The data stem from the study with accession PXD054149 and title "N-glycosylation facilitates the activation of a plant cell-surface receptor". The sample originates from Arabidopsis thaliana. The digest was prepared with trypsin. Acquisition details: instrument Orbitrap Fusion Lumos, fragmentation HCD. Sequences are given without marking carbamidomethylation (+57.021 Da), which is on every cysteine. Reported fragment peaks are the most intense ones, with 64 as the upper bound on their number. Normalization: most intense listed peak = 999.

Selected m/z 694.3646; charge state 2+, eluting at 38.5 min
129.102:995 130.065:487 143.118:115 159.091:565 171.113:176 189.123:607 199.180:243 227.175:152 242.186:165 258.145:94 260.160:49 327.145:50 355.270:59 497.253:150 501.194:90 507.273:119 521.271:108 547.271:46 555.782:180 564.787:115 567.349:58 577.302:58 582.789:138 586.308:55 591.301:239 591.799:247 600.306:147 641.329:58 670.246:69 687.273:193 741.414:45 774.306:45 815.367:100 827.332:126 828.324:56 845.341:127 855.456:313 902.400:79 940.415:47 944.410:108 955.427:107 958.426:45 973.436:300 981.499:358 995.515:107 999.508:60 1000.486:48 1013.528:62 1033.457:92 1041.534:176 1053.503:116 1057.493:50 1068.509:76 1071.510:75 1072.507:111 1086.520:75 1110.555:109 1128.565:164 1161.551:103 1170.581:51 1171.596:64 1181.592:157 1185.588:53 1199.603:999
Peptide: LLKPDSSNWSAVA
Probability: 0.99
Alternatives: none in contention
Mods: none | Formula: C62H98N16O20 | Mass error: +0.2 ppm | Bonds covered: 8 of 12 | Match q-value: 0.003 | Cleavage: one end was not made by the enzyme
Peak identities: 189.123 -> y_2, 260.160 -> y_3, 1033.457 -> y_10, 1161.551 -> y_11, 227.175 -> b_2, 355.270 -> b_3, 567.349 -> b_5, 741.414 -> b_7, 855.456 -> b_8, 1041.534 -> b_9, 521.271 -> b_9++, 1128.565 -> b_10, 564.787 -> b_10++, 1199.603 -> b_11, 600.306 -> b_11++, 171.113 -> y_2-H2O, 1110.555 -> b_10-H2O, 555.782 -> b_10-H2O++, 1181.592 -> b_11-H2O, 591.301 -> b_11-H2O++, 641.329 -> b_12-NH3++, 199.180 -> a_2, 242.186 -> LK internal, 258.145 -> SAV internal, 501.194 -> PDSSN internal, 687.273 -> PDSSNW internal, 159.091 -> imm W, 591.799 -> b_11-H2O++ iso1